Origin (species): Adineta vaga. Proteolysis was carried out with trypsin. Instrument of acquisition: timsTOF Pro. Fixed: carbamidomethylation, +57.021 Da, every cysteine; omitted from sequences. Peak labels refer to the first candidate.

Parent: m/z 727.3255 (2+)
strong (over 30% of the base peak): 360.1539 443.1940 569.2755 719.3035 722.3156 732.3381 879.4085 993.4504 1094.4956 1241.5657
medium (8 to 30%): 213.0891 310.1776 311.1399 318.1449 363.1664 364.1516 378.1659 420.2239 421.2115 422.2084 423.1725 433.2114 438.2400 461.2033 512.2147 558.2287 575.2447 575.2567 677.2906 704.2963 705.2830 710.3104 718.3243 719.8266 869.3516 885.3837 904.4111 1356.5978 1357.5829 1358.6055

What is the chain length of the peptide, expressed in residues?
A total of 11 residues.

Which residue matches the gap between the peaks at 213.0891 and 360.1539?
The gap is 147.0648, which matches phenylalanine (F), residue mass 147.0684.

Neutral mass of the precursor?
That works out to 1452.636 Da: (m/z − 1.00728) × 2.

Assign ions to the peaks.
213.09  b2
310.18  y2
311.14  int(FY)
360.15  b3
363.17  int(FTN)
364.15  int(DFT)
420.22  y3-H2O
421.21  y3-NH3
423.17  int(YMQ)
433.21  a4
438.24  y3
443.19  b4-H2O
461.20  b4
558.23  b5-NH3
569.28  y4
575.24  b5
704.30  b6-H2O
705.28  b6-NH3
718.32  prec-H2O²⁺
722.32  b6
732.34  y5
879.41  y6
885.38  b7
993.45  y7
1094.50  y8
1241.57  y9
1356.60  y10

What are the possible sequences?
* PDFTNFYMQYK, 99%